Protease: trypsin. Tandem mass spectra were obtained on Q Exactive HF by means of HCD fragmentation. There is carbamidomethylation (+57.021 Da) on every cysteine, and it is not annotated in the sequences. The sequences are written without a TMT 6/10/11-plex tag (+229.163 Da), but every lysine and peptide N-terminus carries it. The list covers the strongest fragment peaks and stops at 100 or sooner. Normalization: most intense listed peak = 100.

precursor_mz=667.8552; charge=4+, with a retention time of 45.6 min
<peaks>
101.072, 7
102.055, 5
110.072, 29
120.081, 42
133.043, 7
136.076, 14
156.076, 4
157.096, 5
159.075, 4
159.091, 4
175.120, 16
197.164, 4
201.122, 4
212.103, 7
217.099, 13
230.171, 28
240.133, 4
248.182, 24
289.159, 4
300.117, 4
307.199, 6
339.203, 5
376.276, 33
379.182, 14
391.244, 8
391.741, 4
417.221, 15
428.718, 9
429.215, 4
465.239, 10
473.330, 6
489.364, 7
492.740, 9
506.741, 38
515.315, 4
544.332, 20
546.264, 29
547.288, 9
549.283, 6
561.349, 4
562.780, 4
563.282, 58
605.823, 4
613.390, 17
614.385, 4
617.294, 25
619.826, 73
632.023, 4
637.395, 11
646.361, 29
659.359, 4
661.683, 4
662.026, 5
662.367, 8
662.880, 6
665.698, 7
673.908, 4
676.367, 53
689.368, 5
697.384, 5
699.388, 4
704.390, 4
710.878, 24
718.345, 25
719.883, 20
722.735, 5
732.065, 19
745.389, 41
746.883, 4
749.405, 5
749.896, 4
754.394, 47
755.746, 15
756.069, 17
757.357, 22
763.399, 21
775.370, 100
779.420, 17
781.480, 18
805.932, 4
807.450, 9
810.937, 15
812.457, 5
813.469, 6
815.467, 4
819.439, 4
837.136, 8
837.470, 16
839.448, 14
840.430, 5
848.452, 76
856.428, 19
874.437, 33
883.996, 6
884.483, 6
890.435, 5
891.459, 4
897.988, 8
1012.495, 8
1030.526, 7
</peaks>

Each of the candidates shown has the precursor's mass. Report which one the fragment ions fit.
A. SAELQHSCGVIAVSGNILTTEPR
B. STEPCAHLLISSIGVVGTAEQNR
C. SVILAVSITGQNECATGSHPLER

B
Matched fragment ions of the b and y series: 1 for A, 18 for B and 1 for C.

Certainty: very strong, 99%
Fragment assignments: 101.072: immonium Q; 102.055: immonium E; 110.072: immonium H; 133.043: immonium C(cam); 157.096: int(GV); 159.075: int(GT); 175.120: y(1); 201.122: int(IS); 230.171: tag ion; 289.159: y(2); 379.182: y(7)-H2O++; 417.221: y(3); 428.718: y(8)-H2O++; 429.215: y(8)-NH3++; 506.741: b(7)++; 546.264: y(4); 547.288: b(3); 563.282: b(8)++; 617.294: y(5); 619.826: b(9)++; 676.367: b(10)++; 710.878: b(11)-H2O++; 718.345: y(6); 719.883: b(11)++; 754.394: b(12)-H2O++; 757.357: y(7)-H2O; 763.399: b(12)++; 775.370: y(7); 810.937: b(13)-H2O++; 839.448: b(14)-H2O++; 848.452: b(14)++; 856.428: y(8)-H2O; 874.437: y(8); 897.988: b(15)++; 1030.526: y(10)